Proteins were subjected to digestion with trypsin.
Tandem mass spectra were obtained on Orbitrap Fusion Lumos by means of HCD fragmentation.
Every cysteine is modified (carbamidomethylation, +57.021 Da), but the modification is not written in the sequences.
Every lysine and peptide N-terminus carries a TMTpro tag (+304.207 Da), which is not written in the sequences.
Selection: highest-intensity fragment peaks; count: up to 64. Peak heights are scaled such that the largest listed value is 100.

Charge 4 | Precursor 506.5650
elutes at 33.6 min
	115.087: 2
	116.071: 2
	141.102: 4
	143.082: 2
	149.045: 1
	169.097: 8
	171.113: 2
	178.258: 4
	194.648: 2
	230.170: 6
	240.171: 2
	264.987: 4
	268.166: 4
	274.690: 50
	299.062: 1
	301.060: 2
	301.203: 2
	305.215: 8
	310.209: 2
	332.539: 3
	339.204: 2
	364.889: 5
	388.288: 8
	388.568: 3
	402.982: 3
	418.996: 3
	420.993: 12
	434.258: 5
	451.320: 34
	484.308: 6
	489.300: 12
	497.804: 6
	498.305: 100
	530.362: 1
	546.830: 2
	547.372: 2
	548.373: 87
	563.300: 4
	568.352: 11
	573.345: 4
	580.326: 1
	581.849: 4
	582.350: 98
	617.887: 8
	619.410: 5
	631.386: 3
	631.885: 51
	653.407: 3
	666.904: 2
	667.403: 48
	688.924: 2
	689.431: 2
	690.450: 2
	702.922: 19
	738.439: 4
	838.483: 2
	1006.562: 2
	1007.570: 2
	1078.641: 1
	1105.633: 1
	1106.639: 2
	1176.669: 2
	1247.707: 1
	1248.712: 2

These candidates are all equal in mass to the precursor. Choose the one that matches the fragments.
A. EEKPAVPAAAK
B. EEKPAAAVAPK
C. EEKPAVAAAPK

Candidate C. b and y ions matched to peaks: 7 for A, 12 for B and 15 for C.

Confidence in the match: 99%
Labelled peaks: y1 at 451.320, y2 at 548.373, y2++ at 274.690, y3 at 619.410, y3++ at 310.209, y4 at 690.450, b1 at 434.258, b2 at 563.300, b3++ at 498.305, b4++ at 546.830, b5++ at 582.350, b6++ at 631.885, b7++ at 667.403, b8++ at 702.922, b9++ at 738.439, y2-H2O at 530.362, b3-H2O++ at 489.300, b5-H2O++ at 573.345, int AA-CO at 115.087, int PA-CO at 141.102, int AA at 143.082, int PA at 169.097, int AV at 171.113, int PAV at 268.166, int PAVA at 339.204, tag ion at 305.215